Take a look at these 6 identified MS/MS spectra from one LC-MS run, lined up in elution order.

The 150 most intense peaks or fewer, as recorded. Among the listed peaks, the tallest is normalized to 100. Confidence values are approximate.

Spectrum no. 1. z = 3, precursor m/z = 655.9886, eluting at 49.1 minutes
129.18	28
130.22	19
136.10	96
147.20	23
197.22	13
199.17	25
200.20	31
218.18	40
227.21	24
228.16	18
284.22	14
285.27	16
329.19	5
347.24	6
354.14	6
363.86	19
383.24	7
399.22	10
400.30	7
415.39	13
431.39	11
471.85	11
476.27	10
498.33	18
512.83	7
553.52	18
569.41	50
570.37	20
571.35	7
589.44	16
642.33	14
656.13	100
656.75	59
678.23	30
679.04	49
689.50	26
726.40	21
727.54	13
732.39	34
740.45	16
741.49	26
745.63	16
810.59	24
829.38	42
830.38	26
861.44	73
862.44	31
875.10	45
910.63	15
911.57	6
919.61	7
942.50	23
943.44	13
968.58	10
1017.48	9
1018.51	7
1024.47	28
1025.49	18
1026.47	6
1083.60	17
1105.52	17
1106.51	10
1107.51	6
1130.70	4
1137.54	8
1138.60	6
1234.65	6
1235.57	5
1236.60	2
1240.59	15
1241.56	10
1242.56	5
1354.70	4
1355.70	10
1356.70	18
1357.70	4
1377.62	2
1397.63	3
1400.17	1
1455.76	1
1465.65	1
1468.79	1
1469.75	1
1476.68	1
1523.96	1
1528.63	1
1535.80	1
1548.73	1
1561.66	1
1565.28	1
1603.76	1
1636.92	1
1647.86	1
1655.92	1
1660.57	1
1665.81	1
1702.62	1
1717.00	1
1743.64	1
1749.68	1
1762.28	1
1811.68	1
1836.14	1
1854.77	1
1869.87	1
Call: RQNVAYEYLCHLEEAK
Posterior probability: 90%
Neutral mass: 1964.944 Da
Ion assignments: a1 at 129.18, imm Y at 136.10, y1 at 147.20, y2-H2O or b3 2+ at 200.20, y2 at 218.18, b2 or b5 2+ at 285.27, y3-H2O at 329.19, y3 at 347.24, b3 at 399.22, y7 2+ at 415.39, b7 2+ at 431.39, y8 2+ at 471.85, y4 at 476.27, b4 at 498.33, b8 2+ at 512.83, y9 2+ at 553.52, b9 2+ or b5 at 569.41, y5 at 589.44, b11 2+ at 689.50, y6 at 726.40, y6 isotope at 727.54, b6 at 732.39, b13 2+ at 810.59, y7 at 829.38, y7 isotope at 830.38, b7 at 861.44, b7 isotope at 862.44, b14 2+ at 875.10, b15 2+ at 910.63, y8 at 942.50, y8 isotope at 943.44, b8 at 1024.47, b8 isotope at 1025.49, y9 at 1105.52, y9 isotope at 1106.51, b9 at 1137.54, b9 isotope at 1138.60, y10 at 1234.65, y10 isotope at 1235.57, b10 at 1240.59, b10 isotope at 1241.56, b11 at 1377.62, y11 at 1397.63, y12 at 1468.79, y12 isotope at 1469.75

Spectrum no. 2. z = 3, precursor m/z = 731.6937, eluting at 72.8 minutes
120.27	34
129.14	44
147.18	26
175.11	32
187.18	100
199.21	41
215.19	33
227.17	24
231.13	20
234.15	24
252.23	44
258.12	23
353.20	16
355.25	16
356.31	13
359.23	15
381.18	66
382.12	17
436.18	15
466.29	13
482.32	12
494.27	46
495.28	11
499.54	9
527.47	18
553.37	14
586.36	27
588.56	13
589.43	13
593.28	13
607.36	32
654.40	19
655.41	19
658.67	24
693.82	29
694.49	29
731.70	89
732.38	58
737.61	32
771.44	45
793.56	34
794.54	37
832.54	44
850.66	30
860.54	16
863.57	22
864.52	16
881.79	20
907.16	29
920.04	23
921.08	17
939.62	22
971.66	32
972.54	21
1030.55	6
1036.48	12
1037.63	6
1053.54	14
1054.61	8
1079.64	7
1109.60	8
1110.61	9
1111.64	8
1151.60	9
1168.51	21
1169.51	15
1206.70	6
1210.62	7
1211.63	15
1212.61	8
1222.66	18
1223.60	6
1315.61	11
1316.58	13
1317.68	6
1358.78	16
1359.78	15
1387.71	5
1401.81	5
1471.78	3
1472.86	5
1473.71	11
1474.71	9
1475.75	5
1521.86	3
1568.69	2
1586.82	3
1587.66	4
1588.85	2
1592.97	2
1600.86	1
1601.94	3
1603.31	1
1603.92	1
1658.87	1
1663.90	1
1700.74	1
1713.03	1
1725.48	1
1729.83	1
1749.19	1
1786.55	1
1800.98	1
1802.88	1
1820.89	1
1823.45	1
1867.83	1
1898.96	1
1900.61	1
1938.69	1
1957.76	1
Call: GGHEIILSAFDNFKEVCGEK
Posterior probability: 90%
Neutral mass: 2192.059 Da
Ion assignments: imm F at 120.27, y1-H2O at 129.14, y1 at 147.18, b3-H2O at 234.15, b3 at 252.23, y2-H2O at 258.12, a4 at 353.20, b4 at 381.18, b4 isotope at 382.12, y4 at 436.18, a5 at 466.29, b5 at 494.27, b5 isotope at 495.28, y9 2+ at 527.47, b6 at 607.36, y11 2+ at 658.67, y12 2+ or y18 3+ at 693.82, y13 2+ at 737.61, y15 2+ at 850.66, b9-H2O at 860.54, y16 2+ at 907.16, y8 at 939.62, y17 2+ at 971.66, y9-NH3 at 1036.48, y9-NH3 isotope at 1037.63, y9 at 1053.54, y9 isotope at 1054.61, y10 at 1168.51, y10 isotope at 1169.51, y11 at 1315.61, b13 at 1401.81, y13 at 1473.71, y13 isotope at 1474.71, y14 at 1586.82, b15 at 1658.87

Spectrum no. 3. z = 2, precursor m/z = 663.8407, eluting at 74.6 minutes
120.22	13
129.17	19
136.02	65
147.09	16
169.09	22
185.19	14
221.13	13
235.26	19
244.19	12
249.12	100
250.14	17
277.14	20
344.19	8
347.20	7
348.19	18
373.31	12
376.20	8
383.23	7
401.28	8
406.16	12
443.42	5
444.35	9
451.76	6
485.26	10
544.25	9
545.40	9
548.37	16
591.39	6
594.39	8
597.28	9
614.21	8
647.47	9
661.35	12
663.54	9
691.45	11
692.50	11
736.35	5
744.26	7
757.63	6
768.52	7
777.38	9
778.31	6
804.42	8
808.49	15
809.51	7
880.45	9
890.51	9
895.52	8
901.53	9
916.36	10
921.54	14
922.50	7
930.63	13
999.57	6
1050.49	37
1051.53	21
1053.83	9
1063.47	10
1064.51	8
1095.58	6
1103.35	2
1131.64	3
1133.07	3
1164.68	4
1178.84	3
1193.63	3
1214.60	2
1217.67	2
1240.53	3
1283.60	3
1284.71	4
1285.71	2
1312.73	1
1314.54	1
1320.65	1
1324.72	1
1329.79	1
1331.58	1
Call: YIELFLNSCPK
Posterior probability: 90%
Neutral mass: 1325.667 Da
Ion assignments: imm F at 120.22, y1-H2O at 129.17, y1 at 147.09, y2 at 244.19, a2 at 249.12, b2 at 277.14, y3 at 347.20, b3 at 406.16, y5 at 548.37, y6 at 661.35, y7 at 808.49, y7 isotope at 809.51, y8 at 921.54, y8 isotope at 922.50, y9 at 1050.49, y9 isotope at 1051.53

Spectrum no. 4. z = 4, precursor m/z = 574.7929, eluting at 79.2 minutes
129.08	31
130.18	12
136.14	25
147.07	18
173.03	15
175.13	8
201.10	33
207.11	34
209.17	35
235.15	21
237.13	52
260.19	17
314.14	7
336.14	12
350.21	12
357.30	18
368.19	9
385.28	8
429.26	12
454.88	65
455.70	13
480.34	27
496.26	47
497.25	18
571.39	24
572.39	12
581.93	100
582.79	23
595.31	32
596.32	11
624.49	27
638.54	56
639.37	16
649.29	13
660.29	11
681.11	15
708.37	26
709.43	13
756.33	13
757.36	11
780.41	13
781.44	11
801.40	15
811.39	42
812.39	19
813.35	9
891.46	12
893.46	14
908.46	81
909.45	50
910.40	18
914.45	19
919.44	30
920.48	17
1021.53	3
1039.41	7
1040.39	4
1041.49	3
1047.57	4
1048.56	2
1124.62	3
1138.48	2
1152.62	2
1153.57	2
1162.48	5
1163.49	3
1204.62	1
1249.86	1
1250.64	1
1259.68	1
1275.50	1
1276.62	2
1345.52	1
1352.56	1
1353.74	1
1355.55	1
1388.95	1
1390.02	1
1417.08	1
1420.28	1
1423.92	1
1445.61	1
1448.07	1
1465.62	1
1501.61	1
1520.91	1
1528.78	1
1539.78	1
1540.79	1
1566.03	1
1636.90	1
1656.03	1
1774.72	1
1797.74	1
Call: HVMQPYYKDILPCLDGYLK
Posterior probability: 90%
Neutral mass: 2295.142 Da
Ion assignments: y1-H2O at 129.08, imm Y at 136.14, y1 at 147.07, a2 at 209.17, b2 at 237.13, y2 at 260.19, b3-H2O at 350.21, b3 at 368.19, y8 2+ at 454.88, y4 at 480.34, b4 at 496.26, b4 isotope at 497.25, b9 2+ at 581.93, y5 at 595.31, y5 isotope at 596.32, b10 2+ at 638.54, y6 at 708.37, y6 isotope at 709.43, b6 at 756.33, y7 at 811.39, y7 isotope at 812.39, y8-NH3 or a7 at 891.46, y8 at 908.46, y8 isotope at 909.45, b7 at 919.44, b7 isotope at 920.48, y9 at 1021.53, b8 at 1047.57, b8 isotope at 1048.56, b9 at 1162.48, b9 isotope at 1163.49, y13 at 1540.79

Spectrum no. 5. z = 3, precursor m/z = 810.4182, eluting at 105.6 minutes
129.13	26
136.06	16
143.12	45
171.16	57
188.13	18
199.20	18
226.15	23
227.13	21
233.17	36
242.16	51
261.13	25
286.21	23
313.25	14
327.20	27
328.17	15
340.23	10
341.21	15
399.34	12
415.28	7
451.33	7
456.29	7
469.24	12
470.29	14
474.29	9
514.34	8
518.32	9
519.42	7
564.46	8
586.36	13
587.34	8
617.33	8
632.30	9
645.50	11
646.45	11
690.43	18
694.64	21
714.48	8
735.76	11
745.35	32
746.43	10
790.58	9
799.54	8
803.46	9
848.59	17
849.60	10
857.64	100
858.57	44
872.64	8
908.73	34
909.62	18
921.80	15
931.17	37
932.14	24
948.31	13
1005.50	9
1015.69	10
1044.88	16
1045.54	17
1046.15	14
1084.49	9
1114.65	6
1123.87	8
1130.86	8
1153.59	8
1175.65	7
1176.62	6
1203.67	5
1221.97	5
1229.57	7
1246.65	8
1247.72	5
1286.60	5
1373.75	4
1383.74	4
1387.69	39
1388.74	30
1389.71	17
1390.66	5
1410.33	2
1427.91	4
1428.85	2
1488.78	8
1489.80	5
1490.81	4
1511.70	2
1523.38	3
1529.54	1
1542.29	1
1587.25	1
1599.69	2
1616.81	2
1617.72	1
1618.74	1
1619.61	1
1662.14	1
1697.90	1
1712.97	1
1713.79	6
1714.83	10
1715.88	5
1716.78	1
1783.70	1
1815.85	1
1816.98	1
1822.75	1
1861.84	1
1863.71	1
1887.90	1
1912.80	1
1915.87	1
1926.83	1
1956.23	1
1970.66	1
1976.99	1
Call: AVAVDLFPQTPHCEMLILFER
Posterior probability: 90%
Neutral mass: 2428.233 Da
Ion assignments: a2 at 143.12, b2 at 171.16, y3 2+ at 226.15, b3 at 242.16, y2-H2O at 286.21, a4 at 313.25, b4 at 341.21, y3 at 451.33, b5 at 456.29, y4 at 564.46, b13 2+ at 690.43, y11 2+ at 694.64, y12 2+ at 745.35, y6 at 790.58, y14-H2O 2+ at 848.59, y14 2+ at 857.64, y15 2+ at 931.17, y17 2+ at 1044.88, y9 at 1153.59, y11 at 1387.69, y11 isotope at 1388.74, y12 at 1488.78, y12 isotope at 1489.80, y13 at 1616.81, y13 isotope at 1617.72, y14 at 1713.79

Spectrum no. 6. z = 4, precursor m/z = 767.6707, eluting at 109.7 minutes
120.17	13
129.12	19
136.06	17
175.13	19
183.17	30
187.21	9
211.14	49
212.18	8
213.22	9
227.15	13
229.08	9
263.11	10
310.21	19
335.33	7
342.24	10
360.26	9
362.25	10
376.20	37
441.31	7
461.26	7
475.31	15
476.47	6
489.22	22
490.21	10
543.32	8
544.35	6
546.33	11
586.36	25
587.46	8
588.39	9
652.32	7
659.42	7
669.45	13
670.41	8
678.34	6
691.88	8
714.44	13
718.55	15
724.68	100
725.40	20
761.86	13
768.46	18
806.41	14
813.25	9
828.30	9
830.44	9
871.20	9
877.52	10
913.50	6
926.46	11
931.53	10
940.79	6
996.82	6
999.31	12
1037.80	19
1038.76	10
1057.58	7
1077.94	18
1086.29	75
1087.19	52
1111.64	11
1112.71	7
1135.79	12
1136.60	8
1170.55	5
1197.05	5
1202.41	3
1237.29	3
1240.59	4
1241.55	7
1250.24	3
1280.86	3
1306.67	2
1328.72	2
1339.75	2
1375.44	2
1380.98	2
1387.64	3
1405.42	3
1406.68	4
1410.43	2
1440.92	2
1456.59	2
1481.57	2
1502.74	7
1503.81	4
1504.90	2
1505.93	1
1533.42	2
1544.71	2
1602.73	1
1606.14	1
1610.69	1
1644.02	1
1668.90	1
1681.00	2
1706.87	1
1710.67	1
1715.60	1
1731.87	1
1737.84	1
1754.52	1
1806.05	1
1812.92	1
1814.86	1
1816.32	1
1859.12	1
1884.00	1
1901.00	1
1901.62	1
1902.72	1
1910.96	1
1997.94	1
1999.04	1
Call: FDILVPIVPPQGTMFVLEMRDPALGRR
Posterior probability: 90%
Mods: none
Monoisotopic mass: 3066.6511 Da
Share of listed intensity explained: 37%
Backbone bonds with an ion: 13 of 26
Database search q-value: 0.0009
Neutral mass: 3066.654 Da
Ion assignments: imm F at 120.17, y1 at 175.13, b2 at 263.11, y6 2+ at 335.33, b3 at 376.20, a4 at 461.26, b4 at 489.22, b4 isotope at 490.21, b10 2+ at 546.33, b5 at 588.39, y6-NH3 at 652.32, y6 at 669.45, y19 3+ at 724.68, b15 2+ at 828.30, y8 at 940.79, b18 2+ at 999.31, y18 2+ at 1037.80, y19 2+ at 1086.29, y20 2+ at 1135.79, y22 2+ at 1240.59

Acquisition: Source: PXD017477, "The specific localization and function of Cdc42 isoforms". Species of origin: Homo sapiens. Sample details: strain: HEK; material: cell lysate; extract: GFP-Trap immunoprecipitation, on-bead trypsin/LysC digest; time: 2 days after transfection. Enzyme used for proteolysis: trypsin. These are HCD spectra acquired on Orbitrap Fusion. Fragments were measured at unit resolution, so match them within 0.5 m/z.